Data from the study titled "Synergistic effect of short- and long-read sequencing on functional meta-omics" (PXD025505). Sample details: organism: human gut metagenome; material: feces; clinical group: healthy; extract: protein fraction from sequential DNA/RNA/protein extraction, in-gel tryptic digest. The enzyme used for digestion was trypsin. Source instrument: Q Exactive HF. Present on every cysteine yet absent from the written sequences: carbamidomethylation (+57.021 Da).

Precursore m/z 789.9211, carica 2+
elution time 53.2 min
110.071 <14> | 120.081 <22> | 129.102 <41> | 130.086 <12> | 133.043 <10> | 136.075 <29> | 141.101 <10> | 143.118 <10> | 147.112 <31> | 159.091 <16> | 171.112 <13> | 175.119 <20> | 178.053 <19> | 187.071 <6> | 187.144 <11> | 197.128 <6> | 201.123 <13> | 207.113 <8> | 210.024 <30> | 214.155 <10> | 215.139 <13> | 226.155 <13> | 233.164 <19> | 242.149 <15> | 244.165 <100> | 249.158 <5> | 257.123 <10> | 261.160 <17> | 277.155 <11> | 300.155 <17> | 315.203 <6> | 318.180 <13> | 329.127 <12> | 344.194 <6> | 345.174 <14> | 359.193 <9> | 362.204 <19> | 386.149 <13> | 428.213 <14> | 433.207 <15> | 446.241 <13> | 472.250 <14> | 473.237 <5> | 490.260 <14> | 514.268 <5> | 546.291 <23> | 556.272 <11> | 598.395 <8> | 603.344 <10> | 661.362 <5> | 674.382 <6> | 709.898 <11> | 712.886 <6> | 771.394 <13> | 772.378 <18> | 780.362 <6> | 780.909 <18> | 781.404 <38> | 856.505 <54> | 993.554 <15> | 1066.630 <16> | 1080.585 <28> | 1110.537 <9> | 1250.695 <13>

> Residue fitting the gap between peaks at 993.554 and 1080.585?
A residue mass of 87.032, that of serine (S), matches the observed gap of 87.031.

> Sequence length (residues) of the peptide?
15 residues long.

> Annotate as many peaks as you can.
110.071: imm. H
133.043: a1
175.119: y1
242.149: int. AGI
329.127: b3
386.149: b4
661.362: y13^2
709.898: y14^2
780.909: parent-18^2
781.404: parent-17^2
856.505: y8
993.554: y9
1080.585: y10
1250.695: y12

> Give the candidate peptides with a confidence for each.
- CPAGISHPMVGLLAR, 0.90

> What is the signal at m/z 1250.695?
m/z: 1250.695 | Ion: y12 | Description: the last 12 residues (GISHPMVGLLAR), charge 1+

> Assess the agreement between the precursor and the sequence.
Theoretical m/z 789.9158; mass error +6.7 ppm.